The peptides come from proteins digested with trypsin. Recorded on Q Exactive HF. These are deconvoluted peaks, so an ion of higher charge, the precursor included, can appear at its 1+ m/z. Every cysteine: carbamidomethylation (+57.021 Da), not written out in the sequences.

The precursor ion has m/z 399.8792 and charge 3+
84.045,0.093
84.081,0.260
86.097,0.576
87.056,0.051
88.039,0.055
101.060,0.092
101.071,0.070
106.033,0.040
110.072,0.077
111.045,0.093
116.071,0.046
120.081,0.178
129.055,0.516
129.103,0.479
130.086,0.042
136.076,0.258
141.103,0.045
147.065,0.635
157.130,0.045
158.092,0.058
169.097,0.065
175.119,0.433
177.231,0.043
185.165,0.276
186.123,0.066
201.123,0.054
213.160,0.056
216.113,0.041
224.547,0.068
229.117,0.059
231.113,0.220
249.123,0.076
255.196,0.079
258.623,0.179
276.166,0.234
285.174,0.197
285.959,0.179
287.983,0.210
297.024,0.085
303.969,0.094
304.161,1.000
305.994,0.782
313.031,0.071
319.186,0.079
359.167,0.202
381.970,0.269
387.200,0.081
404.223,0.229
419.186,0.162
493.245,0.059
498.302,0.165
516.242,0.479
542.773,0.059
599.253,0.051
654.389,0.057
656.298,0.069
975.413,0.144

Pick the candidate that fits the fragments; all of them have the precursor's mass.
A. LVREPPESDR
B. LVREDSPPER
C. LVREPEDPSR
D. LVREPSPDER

Option: D; peptide: LVREPSPDER. Matched fragment ions of the b and y series: 5 for A, 6 for B, 5 for C and 9 for D.

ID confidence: high, 99%
Fragment annotation:
y2	304.161
imm(L/I)	86.097
y4	516.242
y1	175.119
a2	185.165
y4^2+	258.623
b4	498.302
y3	419.186
imm(E-H2O)	84.045
y9^2+	542.773
y8^2+	493.245
y1-NH3	158.092
b2	213.160
imm(D)	88.039